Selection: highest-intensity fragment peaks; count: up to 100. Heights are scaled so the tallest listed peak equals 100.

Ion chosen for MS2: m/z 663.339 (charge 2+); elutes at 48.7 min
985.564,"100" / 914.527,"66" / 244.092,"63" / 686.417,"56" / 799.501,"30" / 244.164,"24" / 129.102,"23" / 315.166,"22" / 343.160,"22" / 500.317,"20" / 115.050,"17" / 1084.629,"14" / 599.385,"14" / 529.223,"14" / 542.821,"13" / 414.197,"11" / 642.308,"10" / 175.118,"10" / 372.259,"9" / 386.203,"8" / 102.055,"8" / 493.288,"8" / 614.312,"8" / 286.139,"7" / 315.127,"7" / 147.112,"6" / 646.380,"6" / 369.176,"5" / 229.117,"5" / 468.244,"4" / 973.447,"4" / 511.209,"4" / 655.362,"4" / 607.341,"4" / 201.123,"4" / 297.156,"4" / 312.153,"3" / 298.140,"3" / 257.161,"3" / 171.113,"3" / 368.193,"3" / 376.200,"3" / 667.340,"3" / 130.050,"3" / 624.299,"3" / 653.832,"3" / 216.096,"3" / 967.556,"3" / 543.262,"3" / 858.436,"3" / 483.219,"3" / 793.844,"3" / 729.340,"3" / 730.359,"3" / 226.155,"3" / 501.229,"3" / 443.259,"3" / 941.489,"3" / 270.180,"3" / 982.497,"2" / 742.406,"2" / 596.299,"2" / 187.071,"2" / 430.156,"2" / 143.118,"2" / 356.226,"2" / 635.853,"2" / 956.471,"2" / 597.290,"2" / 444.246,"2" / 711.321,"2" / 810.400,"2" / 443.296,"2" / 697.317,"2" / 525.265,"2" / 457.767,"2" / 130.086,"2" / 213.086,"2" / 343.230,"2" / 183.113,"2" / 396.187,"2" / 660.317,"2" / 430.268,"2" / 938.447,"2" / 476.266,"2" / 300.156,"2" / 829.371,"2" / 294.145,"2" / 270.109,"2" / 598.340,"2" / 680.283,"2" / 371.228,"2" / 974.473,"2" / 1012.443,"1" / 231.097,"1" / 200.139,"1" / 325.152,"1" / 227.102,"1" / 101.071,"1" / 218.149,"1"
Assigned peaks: y1 at 147.112 | y3 at 343.230 | y4 at 430.268 | y7 at 730.359 | y9 at 858.436 | y10 at 973.447 | b4 at 468.244 | b5 at 525.265 | b6 at 596.299 | y1-H2O at 129.102 | y1-NH3 at 130.086 | b10-H2O(2+) at 483.219 | imm(Q) at 101.071 | imm(E) at 102.055
Matches: {"(-17.03)-QIKDGAGNESPVK": 0.85}
PTMs: cyclisation to pyroglutamate on the N-terminus
Explained intensity: 8%
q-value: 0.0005

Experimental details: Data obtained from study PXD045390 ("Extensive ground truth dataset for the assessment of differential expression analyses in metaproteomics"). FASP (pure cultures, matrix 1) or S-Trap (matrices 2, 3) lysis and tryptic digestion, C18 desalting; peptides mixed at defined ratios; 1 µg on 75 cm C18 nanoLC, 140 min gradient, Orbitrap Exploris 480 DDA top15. Digested with trypsin. Recorded with HCD fragmentation (instrument: Orbitrap Exploris 480).